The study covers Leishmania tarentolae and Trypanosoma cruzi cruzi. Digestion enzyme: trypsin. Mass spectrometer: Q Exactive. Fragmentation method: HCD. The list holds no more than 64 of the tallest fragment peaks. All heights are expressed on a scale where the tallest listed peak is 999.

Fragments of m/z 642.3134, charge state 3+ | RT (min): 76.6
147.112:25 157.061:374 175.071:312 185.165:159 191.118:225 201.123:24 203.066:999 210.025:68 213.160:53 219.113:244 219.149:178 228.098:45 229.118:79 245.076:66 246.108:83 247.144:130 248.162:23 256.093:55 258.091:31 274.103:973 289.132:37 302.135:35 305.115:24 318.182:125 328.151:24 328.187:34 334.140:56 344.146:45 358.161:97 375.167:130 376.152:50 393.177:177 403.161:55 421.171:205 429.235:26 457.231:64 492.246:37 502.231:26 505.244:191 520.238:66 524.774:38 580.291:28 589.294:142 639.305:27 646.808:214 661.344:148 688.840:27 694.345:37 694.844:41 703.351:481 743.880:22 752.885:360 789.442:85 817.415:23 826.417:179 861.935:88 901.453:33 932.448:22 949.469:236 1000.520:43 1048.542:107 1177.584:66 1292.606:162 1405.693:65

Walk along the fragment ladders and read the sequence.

Precursor record: m/z 642.3134 | charge 3+ | neutral mass 1923.918 Da.

y ions: C-terminus first, starting mass water plus a proton (19.018):
y1 147.112: +128.094 = K
y2 248.162: +101.050 = T
y4 505.244: +257.082 = a gap (could be C(+57.02) + P, or E + Q, in either order)
y5 661.344: +156.100 = R
y6 789.442: +128.098 = K
y7 949.469: +160.027 = C(+57.02)
y8 1048.542: +99.073 = V
y9 1177.584: +129.042 = E
y10 1292.606: +115.022 = D
y11 1405.693: +113.087 = L/I
MH+ exceeds the last y ion by 519.23, corresponding to a stretch of undetermined residues

Start at 1.007 (a proton) and follow the b series from the N-terminus:
b2 203.066: +202.059 = a gap (could be A + M, or D + S, in either order)
b3 274.103: +71.037 = A
b4 421.171: +147.068 = F
b5 520.238: +99.067 = V

Sequence with mass gaps: (202.059 Da)AFVLDEVC(+57.02)KR(257.082 Da)TK. Each L may be isoleucine.

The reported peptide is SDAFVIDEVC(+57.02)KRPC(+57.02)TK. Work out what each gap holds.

202.059: SD, 202.059 by calculation
257.082: PC(+57.02), 257.083 by calculation
Its calculated mass is 1923.918 Da, and the precursor gives 1923.918.

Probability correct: 0.99
Peak annotations: 147.11 is y1 | 175.07 is a2 | 185.17 is internal-VI-CO | 191.12 is internal-AF-CO | 201.12 is internal-ID-CO | 203.07 is b2 | 213.16 is internal-VI | 219.11 is internal-AF | 219.15 is internal-FV-CO | 229.12 is internal-ID | 245.08 is internal-DE | 246.11 is a3 | 247.14 is internal-FV | 248.16 is y2 | 256.09 is b3-H2O | 258.09 is internal-PC(+57.02) | 274.10 is b3 | 289.13 is internal-C(+57.02)K | 318.18 is internal-AFV | 328.19 is internal-VID | 334.14 is internal-DAF | 344.15 is internal-DEV | 358.16 is internal-IDE | 393.18 is a4 | 403.16 is b4-H2O | 421.17 is b4 | 457.23 is internal-VIDE | 492.25 is a5 | 502.23 is b5-H2O | 505.24 is y4 | 520.24 is b5 | 524.77 is y8^2 | 580.29 is y9-H2O^2 | 589.29 is y9^2 | 646.81 is y10^2 | 661.34 is y5 | 694.35 is y11-H2O^2 | 694.84 is y11-H2O^2 13C | 703.35 is y11^2 | 743.88 is y12-H2O^2 | 752.89 is y12^2 | 789.44 is y6 | 817.42 is y13-H2O^2 | 826.42 is y13^2 | 861.94 is y14^2 | 932.45 is y7-NH3 | 949.47 is y7 | 1048.54 is y8 | 1177.58 is y9 | 1292.61 is y10 | 1405.69 is y11